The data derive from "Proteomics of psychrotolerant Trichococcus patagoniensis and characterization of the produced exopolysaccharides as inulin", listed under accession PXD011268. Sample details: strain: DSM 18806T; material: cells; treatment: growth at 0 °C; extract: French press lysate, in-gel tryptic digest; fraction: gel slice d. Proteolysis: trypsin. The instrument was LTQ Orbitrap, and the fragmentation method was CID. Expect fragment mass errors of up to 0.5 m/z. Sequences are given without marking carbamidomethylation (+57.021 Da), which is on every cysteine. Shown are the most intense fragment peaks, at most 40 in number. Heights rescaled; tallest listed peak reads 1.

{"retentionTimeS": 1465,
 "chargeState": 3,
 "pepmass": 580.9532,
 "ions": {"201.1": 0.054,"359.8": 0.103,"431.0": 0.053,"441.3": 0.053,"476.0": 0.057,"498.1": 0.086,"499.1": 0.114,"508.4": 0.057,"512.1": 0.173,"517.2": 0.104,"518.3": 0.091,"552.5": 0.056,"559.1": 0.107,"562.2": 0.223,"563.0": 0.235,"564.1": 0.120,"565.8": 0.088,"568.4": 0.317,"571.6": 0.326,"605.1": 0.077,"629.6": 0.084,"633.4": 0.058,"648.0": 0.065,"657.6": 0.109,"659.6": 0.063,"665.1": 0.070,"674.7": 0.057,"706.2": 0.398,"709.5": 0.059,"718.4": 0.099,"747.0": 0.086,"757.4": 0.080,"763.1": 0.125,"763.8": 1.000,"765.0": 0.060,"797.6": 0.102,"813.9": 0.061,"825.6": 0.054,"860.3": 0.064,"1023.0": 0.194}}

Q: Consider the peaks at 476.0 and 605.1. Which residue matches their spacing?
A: It works out to 129.1, which fits glutamate (E) (residue mass 129.0).

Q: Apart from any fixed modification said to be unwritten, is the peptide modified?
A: None to report.

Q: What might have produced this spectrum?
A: DVDPHAAPGYIETVEK
Posterior probability: 99%

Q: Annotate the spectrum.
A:
ion	m/z
y4	476.0
y5	605.1
y6	718.4
y6^2+	359.8
y7^2+	441.3
y12^2+	657.6
y14^2+	763.8
b9	860.3
b9^2+	431.0
b10^2+	512.1
b11^2+	568.4
b12^2+	633.4
b15^2+	797.6
b13-H2O^2+	674.7
b7 or y13^2+	706.2

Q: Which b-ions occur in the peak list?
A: b9, b10, b11, b12 and b15.

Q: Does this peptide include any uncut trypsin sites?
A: Zero.